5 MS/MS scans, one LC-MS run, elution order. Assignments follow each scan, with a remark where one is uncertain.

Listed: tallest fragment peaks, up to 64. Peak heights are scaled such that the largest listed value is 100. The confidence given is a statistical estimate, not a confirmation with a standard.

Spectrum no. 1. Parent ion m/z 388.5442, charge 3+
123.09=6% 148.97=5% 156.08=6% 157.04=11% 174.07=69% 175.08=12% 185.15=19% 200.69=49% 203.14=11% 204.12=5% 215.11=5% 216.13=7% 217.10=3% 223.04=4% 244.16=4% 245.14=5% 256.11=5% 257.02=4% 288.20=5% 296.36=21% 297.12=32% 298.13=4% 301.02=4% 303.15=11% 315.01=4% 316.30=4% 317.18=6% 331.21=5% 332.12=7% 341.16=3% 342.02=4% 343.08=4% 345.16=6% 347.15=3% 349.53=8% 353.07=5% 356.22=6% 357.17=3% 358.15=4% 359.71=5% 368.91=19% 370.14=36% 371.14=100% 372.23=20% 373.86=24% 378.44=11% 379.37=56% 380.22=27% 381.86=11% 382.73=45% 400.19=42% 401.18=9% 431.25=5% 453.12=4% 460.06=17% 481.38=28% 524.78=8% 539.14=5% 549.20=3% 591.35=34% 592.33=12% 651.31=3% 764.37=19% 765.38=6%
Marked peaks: [(303.15, "y3 +AGR"), (400.19, "y4 +P"), (200.69, "y4 2+"), (356.22, "y7 2+ +PTL"), (481.38, "y9 2+ +LH"), (203.14, "b2 +SD"), (453.12, "b4 +LH"), (651.31, "b6 +PT"), (764.37, "b7 +L"), (431.25, "b8 2+ +P"), (157.04, "y1-H2O"), (215.11, "y2-NH3"), (373.86, "b7-H2O 2+"), (288.20, "a3"), (175.08, "y1 or a2"), (401.18, "y4 13C"), (765.38, "b7 13C")]
ID: SDLHPTLPAGR (very likely)
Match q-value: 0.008

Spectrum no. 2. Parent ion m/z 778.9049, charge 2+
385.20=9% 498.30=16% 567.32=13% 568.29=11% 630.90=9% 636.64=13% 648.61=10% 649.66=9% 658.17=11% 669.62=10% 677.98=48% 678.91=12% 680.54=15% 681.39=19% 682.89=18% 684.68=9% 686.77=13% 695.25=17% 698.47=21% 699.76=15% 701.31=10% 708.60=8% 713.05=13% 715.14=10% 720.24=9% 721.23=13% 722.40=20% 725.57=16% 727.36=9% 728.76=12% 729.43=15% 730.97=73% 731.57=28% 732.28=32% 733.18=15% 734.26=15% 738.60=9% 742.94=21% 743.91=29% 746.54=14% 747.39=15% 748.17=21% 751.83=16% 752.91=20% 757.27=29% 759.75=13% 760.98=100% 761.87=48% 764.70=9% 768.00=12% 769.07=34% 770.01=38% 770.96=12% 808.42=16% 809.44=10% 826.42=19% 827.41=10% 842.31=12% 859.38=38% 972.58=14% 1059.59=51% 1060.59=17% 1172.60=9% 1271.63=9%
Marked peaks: nothing assigned
ID: unidentified

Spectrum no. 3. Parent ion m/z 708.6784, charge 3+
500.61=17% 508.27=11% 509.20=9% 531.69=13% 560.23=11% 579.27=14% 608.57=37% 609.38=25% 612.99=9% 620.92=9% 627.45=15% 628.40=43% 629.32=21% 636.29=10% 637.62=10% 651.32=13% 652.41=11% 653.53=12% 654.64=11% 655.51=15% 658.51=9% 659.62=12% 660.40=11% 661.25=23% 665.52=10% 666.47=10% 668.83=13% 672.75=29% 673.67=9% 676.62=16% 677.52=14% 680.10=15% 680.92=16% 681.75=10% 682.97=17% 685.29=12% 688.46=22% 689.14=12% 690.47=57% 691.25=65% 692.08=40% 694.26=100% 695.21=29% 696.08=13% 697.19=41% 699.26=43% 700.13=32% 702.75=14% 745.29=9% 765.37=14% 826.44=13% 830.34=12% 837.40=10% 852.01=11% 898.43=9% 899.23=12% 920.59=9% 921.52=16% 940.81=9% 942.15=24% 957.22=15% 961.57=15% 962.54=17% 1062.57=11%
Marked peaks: nothing assigned
ID: none found

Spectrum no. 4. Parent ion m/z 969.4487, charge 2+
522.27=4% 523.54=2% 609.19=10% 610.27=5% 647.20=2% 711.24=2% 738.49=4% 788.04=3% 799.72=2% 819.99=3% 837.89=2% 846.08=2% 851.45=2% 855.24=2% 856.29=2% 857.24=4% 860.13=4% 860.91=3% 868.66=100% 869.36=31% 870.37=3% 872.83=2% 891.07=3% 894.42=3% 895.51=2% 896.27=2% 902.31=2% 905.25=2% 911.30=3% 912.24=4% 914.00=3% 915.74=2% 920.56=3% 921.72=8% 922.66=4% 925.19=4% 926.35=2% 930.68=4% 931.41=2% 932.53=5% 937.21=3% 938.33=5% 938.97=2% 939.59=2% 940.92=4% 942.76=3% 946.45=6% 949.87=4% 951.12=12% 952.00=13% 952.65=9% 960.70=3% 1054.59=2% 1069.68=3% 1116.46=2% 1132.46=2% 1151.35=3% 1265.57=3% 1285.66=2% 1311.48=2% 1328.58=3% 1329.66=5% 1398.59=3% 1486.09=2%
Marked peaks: nothing assigned
ID: no peptide assigned

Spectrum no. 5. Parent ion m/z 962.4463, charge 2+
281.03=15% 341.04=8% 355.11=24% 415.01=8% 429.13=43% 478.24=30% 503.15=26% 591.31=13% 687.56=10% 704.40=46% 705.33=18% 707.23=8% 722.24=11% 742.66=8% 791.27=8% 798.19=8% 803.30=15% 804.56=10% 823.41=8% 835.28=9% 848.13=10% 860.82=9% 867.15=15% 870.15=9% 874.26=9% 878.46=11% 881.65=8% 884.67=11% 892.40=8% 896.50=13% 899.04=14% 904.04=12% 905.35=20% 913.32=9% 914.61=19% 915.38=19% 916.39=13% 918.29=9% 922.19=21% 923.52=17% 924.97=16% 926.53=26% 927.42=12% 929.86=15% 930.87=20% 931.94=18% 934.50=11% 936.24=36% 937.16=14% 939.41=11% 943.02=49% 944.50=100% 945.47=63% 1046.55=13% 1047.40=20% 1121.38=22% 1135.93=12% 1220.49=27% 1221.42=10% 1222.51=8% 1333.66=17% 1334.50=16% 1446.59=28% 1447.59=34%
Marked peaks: [(478.24, "y4"), (591.31, "y5 +L"), (704.40, "y6 +L"), (1046.55, "y9 +GWV"), (878.46, "b7"), (1121.38, "b9 +GW"), (1220.49, "b10 +V"), (1333.66, "b11 +L"), (1446.59, "b12 +L"), (918.29, "b8-NH3"), (705.33, "y6 13C"), (1221.42, "b10 13C"), (1334.50, "b11 13C")]
ID: (-17.03)-QEFVDM(+15.99)EGWVLLSTDR (very likely)
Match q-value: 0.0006

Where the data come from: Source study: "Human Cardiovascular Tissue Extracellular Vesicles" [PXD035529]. Tissue enzymatic digestion, serial (ultra)centrifugation, iodixanol density-gradient EV isolation; peptides on Easy-nLC1000 with C18 trap and EASY-Spray column, 90 min gradient, Orbitrap Fusion Lumos, CID ion-trap MS/MS, iodixanol mass excluded. Sample conditions: organism: Homo sapiens; material: carotid artery tissue extracellular vesicles. Peptides were generated by digestion with trypsin. The measurements used Orbitrap Fusion Lumos as the mass spectrometer and CID for fragmentation. Low-resolution MS/MS; allow 0.5 m/z on fragment masses.